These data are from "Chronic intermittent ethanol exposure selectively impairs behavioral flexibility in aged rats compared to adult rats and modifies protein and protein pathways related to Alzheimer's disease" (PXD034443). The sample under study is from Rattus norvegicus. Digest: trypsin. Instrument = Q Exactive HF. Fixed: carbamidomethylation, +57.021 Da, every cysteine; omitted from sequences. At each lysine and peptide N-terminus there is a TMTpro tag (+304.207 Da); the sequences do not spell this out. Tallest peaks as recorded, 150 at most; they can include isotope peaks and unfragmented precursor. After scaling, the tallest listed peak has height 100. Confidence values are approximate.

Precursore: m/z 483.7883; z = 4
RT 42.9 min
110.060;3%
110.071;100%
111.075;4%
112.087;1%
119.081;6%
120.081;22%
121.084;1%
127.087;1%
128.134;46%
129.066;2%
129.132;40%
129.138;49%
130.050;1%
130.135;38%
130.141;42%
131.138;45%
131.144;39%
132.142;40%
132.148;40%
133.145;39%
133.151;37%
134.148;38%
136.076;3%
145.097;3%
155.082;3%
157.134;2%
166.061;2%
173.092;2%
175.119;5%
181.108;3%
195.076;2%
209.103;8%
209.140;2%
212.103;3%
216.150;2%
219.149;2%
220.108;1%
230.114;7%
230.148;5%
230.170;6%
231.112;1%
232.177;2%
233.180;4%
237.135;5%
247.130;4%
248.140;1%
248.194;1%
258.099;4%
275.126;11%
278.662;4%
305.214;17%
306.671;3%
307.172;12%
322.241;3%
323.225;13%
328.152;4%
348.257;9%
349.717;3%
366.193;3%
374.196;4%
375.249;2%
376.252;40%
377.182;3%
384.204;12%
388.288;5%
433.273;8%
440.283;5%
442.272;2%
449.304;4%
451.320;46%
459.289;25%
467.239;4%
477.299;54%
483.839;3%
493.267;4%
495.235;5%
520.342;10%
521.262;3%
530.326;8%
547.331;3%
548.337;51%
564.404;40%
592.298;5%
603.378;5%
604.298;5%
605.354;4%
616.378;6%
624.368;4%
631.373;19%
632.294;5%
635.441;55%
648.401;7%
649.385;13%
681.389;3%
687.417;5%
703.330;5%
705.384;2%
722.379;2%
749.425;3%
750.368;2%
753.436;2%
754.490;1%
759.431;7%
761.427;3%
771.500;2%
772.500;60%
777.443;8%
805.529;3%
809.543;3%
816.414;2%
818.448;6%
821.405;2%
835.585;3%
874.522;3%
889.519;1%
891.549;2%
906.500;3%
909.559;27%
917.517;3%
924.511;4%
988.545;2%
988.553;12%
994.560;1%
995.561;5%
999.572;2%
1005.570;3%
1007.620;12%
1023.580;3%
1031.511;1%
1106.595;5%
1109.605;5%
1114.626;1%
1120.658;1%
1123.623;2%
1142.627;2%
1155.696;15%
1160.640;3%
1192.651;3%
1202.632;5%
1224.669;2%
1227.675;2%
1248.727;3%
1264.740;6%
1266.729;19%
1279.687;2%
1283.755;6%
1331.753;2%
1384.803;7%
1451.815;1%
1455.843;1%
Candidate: ATATQFVHHALK - 99%
Elemental formula: C76[13C]14H144N20[15N]4O22
Theoretical neutral mass: 1931.1238 Da
Precursor error: +0.1 ppm
Explained intensity: 80%
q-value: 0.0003
Precursor neutral mass: 1931.124 Da
Assigned peaks: 110.071 is H immonium | 772.500 is y(4) | 635.441 is y(3) | 477.299 is b(2) | 548.337 is b(3) | 129.138 is reporter ion | 451.320 is y(1) | 128.134 is reporter ion | 131.138 is reporter ion | 130.141 is reporter ion | 132.142 is reporter ion | 132.148 is reporter ion | 564.404 is y(2) | 129.132 is reporter ion | 376.252 is b(1) | 131.144 is reporter ion | 133.145 is reporter ion | 130.135 is reporter ion | 134.148 is reporter ion | 133.151 is reporter ion | 909.559 is y(5) | 459.289 is b(2)-H2O | 120.081 is F immonium | 631.373 is b(4)-H2O | 1266.729 is y(8)-NH3 | 305.214 is tag ion | 1155.696 is y(7) | 649.385 is b(4) | 384.204 is int FVH | 275.126 is int HH | 520.342 is a(3) | 348.257 is a(1) | 209.103 is int HA | 777.443 is b(5) | 530.326 is b(3)-H2O | 759.431 is b(5)-H2O | 1384.803 is y(9) | 230.114 is int TQ | 1283.755 is y(8) | 237.135 is int VH | 111.075 is H immonium+i | 374.196 is int VHH | 247.130 is int HH-CO | 924.511 is b(6) | 449.304 is a(2) | 155.082 is int TA-H2O | 1005.570 is b(7)-H2O | 145.097 is int TA-CO | 521.262 is int FVHH | 1023.580 is b(7) | 1160.640 is b(8) | 181.108 is int HA-CO | 906.500 is b(6)-H2O | 212.103 is int TQ-H2O | 377.182 is int TQF | 173.092 is int TA | 209.140 is int VH-CO | 1142.627 is b(8)-H2O | 1279.687 is b(9)-H2O | 754.490 is y(4)-H2O | 1455.843 is y(10) | 121.084 is F immonium+i